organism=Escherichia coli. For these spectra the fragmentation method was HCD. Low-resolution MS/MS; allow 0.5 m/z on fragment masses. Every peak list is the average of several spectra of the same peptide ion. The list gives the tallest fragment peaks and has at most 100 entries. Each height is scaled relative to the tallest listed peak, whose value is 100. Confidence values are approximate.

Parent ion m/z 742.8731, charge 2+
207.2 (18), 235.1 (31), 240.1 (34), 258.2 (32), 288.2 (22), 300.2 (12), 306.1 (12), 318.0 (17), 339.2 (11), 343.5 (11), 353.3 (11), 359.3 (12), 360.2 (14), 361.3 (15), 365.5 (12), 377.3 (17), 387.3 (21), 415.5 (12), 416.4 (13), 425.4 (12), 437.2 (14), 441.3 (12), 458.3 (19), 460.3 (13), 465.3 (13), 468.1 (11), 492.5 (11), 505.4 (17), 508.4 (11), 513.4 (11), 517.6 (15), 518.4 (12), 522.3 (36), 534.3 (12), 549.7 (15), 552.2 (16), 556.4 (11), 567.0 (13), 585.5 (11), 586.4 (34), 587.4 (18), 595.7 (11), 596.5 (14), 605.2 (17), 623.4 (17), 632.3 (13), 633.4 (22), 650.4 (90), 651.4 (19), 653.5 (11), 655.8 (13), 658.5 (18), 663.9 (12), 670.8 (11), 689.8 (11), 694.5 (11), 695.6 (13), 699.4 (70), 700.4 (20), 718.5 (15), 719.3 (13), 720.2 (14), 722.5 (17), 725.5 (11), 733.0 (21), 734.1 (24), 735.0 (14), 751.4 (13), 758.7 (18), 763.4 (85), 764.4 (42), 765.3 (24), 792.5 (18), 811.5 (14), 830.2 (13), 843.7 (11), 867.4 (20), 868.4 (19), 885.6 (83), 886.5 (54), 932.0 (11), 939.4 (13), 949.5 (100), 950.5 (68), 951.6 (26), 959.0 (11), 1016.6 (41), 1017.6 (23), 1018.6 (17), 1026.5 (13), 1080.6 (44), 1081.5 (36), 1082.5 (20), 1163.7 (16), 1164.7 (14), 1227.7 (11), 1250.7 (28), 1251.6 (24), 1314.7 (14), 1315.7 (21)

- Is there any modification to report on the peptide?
  The answer is yes: oxidation on M10.

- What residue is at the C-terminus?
  Arginine, i.e. R.

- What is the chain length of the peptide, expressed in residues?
  It contains 12 residues.

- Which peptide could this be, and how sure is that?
  VASFMWIQSM[Oxidation]IR, 0.99

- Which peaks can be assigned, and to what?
  240.1 = b3-H2O | 258.2 = b3 | 288.2 = y2 | 377.3 = a4 | 387.3 = b4-H2O | 522.3 = y4 | 632.3 = y5-H2O | 650.4 = y5 | 651.4 = y5+i | 734.1 = prec-H2O(2+) | 763.4 = y6 | 764.4 = y6+i | 949.5 = y7 | 950.5 = y7+i | 1080.6 = y8 | 1081.5 = y8+i | 1227.7 = y9 | 1314.7 = y10

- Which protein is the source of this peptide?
  PKHD-type hydroxylase YbiX (ybiX, P75779), residues 169 to 180.

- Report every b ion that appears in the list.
  b3.

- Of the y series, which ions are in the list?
  y2, y4, y5, y6, y7, y8, y9 and y10.

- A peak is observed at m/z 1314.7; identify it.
  You are looking at y10 at m/z 1314.7, which corresponds to the last 10 residues (SFMWIQSMIR), charge 1+.